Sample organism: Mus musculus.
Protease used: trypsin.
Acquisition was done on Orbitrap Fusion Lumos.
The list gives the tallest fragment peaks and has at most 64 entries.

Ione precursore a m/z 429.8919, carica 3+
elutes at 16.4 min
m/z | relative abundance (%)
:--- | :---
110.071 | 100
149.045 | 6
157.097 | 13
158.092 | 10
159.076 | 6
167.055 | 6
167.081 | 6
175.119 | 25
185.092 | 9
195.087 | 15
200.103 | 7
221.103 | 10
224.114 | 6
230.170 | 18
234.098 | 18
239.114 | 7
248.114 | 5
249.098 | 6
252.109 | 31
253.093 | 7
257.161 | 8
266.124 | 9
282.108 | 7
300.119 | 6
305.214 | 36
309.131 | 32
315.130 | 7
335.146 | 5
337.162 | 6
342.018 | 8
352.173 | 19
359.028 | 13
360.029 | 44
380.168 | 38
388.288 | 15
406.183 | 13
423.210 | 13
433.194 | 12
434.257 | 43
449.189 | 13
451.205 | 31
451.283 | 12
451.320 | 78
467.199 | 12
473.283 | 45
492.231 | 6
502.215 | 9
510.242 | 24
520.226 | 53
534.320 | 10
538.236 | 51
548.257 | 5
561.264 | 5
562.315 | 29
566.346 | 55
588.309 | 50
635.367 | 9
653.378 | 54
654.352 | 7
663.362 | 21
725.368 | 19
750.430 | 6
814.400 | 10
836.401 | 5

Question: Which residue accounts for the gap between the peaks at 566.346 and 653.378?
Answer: A gap of 87.032 fits serine (S), residue mass 87.032.

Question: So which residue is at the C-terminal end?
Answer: Lysine, K.

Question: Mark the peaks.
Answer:
* 110.071 = imm(H)
* 157.097 = int(SP-CO)
* 159.076 = int(AS)
* 167.081 = int(SP-H2O)
* 185.092 = int(SP)
* 195.087 = int(GH)
* 200.103 = int(GAA)
* 224.114 = a3
* 234.098 = b3-H2O
* 252.109 = b3
* 266.124 = int(HGA)
* 282.108 = int(PSD-H2O)
* 300.119 = int(PSD)
* 305.214 = whole tag
* 309.131 = b4
* 337.162 = int(HGAA)
* 352.173 = a5
* 380.168 = b5
* 423.210 = a6
* 433.194 = b6-H2O
* 451.205 = b6
* 451.320 = y1
* 510.242 = a7
* 520.226 = b7-H2O
* 538.236 = b7
* 566.346 = y2
* 635.367 = y3-H2O
* 653.378 = y3
* 750.430 = y4

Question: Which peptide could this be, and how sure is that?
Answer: GGHGAASPSDK[TMTpro]
Certainty: 99%
Alternatives: -